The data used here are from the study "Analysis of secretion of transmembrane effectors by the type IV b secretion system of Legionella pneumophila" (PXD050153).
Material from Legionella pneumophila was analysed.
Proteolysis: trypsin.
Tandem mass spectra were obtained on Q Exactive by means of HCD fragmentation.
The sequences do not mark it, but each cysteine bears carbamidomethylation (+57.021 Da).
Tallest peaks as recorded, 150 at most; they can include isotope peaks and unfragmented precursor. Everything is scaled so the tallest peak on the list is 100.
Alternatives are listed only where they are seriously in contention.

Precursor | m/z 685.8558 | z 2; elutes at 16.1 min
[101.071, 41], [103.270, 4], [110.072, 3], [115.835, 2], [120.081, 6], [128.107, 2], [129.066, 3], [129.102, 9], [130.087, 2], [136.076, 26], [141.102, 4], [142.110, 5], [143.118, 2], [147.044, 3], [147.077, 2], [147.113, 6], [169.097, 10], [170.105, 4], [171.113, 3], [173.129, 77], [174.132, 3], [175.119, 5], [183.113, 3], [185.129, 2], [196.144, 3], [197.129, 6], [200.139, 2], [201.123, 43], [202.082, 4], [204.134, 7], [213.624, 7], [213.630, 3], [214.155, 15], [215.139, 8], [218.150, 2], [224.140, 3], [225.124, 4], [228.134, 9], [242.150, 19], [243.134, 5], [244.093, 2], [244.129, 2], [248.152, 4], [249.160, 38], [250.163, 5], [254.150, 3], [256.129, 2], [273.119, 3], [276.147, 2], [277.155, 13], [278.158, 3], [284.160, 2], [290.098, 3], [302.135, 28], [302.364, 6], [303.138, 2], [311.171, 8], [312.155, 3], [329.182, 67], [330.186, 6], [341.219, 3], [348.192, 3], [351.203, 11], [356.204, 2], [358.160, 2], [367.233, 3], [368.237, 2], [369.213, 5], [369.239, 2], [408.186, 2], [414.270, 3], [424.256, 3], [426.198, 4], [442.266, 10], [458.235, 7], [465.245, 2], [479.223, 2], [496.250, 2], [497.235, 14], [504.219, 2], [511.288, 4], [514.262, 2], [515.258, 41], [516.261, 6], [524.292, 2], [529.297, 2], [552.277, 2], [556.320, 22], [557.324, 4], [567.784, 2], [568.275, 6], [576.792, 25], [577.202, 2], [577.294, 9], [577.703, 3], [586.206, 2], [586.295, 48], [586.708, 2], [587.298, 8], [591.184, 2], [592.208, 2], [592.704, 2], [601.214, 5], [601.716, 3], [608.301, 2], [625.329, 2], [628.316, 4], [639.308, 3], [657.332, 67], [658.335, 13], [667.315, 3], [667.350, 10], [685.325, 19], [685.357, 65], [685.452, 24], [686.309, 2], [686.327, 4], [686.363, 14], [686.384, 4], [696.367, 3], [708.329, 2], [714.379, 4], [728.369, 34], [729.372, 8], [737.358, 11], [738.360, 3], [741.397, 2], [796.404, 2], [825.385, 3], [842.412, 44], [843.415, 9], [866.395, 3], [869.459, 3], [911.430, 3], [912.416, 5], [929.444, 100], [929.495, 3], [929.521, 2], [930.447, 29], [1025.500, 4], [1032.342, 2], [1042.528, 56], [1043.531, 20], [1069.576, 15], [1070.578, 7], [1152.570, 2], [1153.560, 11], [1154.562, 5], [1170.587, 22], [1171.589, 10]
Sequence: TVQLSNAAAGRPAD (very high, 99%)
Modified residues: none
Chemical formula: C56H95N19O21
Monoisotopic mass: 1369.6950 Da
Share of listed intensity explained: 66%
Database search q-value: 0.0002
Measured neutral mass: 1369.697 Da
Peptide ends: one end was not made by the enzyme
Residues the ladder does not order: T1-V2, P12-D14
Peak identities: imm. Q at 101.07; internal AG at 129.07; internal PA-CO at 141.10; internal PA at 169.10; a2 at 173.13; a2 M+1 at 174.13; b2-H2O at 183.11; internal VQ-CO at 200.14; b2 at 201.12; internal SN at 202.08; internal QL-CO at 214.16; internal VQ at 228.13; internal QL at 242.15; internal SNA at 273.12; y3 at 302.14; y3 M+1 at 303.14; b3-H2O at 311.17; b3-NH3 at 312.16; b3 at 329.18; b3 M+1 at 330.19; internal VQL at 341.22; internal AAGR at 356.20; a4 at 414.27; b4-H2O at 424.26; b4 at 442.27; y4 at 458.24; b5-H2O at 511.29; y5 at 515.26; y5 M+1 at 516.26; b5 at 529.30; y12-H2O^2+ at 576.79; y12-H2O^2+ M+1 at 577.29; y6 at 586.30; y6 M+1 at 587.30; b6-H2O at 625.33; y7 at 657.33; y7 M+1 at 658.34; a7 at 686.38; b7-H2O at 696.37; b7 at 714.38; y8 at 728.37; y8 M+1 at 729.37; y9-NH3 at 825.39; y9 at 842.41; y9 M+1 at 843.42; y10-H2O at 911.43; y10-NH3 at 912.42; y10 at 929.44; y10 M+1 at 930.45; y11-NH3 at 1025.50; y11 at 1042.53; y11 M+1 at 1043.53; b11 at 1069.58; b11 M+1 at 1070.58; y12-H2O at 1152.57; y12-NH3 at 1153.56; y12-NH3 M+1 at 1154.56; y12 at 1170.59; y12 M+1 at 1171.59